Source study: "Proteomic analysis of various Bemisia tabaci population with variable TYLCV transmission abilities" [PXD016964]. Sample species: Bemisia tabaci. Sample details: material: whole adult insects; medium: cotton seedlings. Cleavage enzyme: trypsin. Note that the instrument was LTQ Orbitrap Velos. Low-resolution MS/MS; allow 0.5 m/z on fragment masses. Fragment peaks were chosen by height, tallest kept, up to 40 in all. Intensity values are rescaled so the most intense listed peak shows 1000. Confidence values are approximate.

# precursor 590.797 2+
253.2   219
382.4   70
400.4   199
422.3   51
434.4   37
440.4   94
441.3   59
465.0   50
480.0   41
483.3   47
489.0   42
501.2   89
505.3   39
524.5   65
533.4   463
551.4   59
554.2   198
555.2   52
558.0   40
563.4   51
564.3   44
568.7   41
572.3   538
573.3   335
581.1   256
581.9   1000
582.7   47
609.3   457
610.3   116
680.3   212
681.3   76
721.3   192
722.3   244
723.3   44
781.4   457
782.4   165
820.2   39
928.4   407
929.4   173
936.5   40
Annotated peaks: 581.9 precursor-H2O++ | 572.3 b5 | 533.4 y9++ | 609.3 y5 | 781.4 y7 | 928.4 y8 | 253.2 b2 | 680.3 y6 | 400.4 b3 | 554.2 b5-H2O | 929.4 y8 iso1 | 782.4 y7 iso1 | 610.3 y5 iso1 | 501.2 b4 | 681.3 y6 iso1 | 555.2 b5-H2O iso1 | 483.3 b4-H2O
Best match: DHFTAPSHIR - 99%
Mods: none | Formula: C52H77N17O15 | Share of listed intensity explained: 71% | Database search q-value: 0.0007 | From protein: KOW domain-containing protein (BEMITA_LOCUS10069, A0A9P0F6S7) | Protein positions: 17-26 | Observed mass: 1179.579 Da | Order taken from the database: P6-R10